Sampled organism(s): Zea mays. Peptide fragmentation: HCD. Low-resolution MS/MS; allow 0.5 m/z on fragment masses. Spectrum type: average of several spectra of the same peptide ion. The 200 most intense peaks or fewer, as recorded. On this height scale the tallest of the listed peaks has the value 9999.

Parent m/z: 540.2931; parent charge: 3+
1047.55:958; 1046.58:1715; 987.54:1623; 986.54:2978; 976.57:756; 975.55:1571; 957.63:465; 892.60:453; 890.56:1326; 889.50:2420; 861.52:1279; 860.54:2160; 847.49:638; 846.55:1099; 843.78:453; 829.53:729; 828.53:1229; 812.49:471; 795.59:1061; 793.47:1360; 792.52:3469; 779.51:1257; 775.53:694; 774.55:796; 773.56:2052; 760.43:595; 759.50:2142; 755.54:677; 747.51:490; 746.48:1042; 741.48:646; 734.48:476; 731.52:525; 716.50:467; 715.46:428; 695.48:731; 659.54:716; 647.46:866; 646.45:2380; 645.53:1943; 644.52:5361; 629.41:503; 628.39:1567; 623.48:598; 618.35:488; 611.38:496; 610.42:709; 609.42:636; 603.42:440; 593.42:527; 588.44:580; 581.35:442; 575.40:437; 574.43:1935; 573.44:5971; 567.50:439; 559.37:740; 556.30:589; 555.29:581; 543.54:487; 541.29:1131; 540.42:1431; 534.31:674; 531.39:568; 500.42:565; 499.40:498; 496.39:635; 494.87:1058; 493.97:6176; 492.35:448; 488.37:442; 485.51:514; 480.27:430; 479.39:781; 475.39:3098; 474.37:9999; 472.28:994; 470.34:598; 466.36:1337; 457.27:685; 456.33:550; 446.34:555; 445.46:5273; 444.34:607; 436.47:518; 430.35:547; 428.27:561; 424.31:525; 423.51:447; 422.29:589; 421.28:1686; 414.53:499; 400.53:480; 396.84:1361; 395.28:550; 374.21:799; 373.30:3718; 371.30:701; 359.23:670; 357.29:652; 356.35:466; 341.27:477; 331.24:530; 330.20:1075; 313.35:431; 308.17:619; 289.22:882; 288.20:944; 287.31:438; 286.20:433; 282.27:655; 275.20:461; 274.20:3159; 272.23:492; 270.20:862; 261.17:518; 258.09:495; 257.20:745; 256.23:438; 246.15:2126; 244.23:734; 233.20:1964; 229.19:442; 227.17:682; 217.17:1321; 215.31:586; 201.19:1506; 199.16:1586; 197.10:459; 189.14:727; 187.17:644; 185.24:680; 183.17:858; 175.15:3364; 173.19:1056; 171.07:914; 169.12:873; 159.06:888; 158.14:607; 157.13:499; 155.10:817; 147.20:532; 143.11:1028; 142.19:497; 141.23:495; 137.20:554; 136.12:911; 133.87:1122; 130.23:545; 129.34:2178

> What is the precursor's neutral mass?
1617.857 Da; that is (m/z − 1.00728) times 3.

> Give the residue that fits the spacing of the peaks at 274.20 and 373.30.
Spacing 99.10 -> valine (V), residue mass 99.07.

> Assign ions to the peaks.
y1 (175.15); y2 (274.20); y3 (373.30); y4 (474.37); y5 (573.44); y6 (644.52); y7 (773.56); y8 (860.54); b2 (244.23); b3 (359.23); b4 (472.28); b5 (559.37); b6 (646.45); b7 (759.50); b8 (846.55); b9 (975.55); b10 (1046.58); y4-H2O (456.33); b6-H2O (628.39); y3+i (374.21); y4+i (475.39); y6+i (645.53); b6+i (647.46); b7+i (760.43); y7+i (774.55); b8+i (847.49); y8+i (861.52); b9+i (976.57); b10+i (1047.55)

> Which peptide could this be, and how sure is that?
KDDISSLSEAVTVVR (prob. 99%)

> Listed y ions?
y1, y2, y3, y4, y5, y6, y7 and y8.